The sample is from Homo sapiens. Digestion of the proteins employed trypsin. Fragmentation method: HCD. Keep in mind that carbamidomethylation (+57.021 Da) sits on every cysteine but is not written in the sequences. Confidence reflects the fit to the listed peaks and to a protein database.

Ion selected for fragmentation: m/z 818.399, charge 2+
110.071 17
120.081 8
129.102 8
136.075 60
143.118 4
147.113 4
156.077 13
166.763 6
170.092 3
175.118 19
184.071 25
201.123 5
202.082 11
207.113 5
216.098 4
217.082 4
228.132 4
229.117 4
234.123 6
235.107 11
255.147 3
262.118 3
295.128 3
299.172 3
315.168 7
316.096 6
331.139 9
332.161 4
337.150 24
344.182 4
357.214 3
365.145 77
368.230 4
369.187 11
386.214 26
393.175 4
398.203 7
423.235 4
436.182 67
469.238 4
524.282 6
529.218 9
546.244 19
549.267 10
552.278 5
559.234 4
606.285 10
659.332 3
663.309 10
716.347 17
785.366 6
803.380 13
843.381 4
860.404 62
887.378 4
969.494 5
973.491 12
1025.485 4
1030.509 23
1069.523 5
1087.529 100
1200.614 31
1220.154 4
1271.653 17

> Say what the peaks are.
175.118 = y1 +R, 386.214 = y3 +PN, 546.244 = y4 +C, 659.332 = y5 +I, 716.347 = y6 +G, 803.380 = y7 +S, 860.404 = y8 +G, 973.491 = y9 +L, 1030.509 = y10 +G, 1087.529 = y11 +G, 1200.614 = y12 +L, 1271.653 = y13 +A, 202.082 = b2 +(+43.01)-SA, 365.145 = b3 +Y, 436.182 = b4 +A, 549.267 = b5 +L, 606.285 = b6 +G, 663.309 = b7 +G, 369.187 = y3-17, 529.218 = y4-17, 785.366 = y7-18, 843.381 = y8-17, 1069.523 = y11-18, 184.071 = b2-18, 337.150 = a3, 207.113 = internal-AY-28, 228.132 = internal-LGG, 235.107 = internal-AY, 299.172 = internal-ALGG, 315.168 = internal-GLGS, 136.075 = immonium Y

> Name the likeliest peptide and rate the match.
(+43.01)-SAYALGGLGSGICPNR
How sure: very strong

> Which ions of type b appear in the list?
b2, b3, b4, b5, b6 and b7.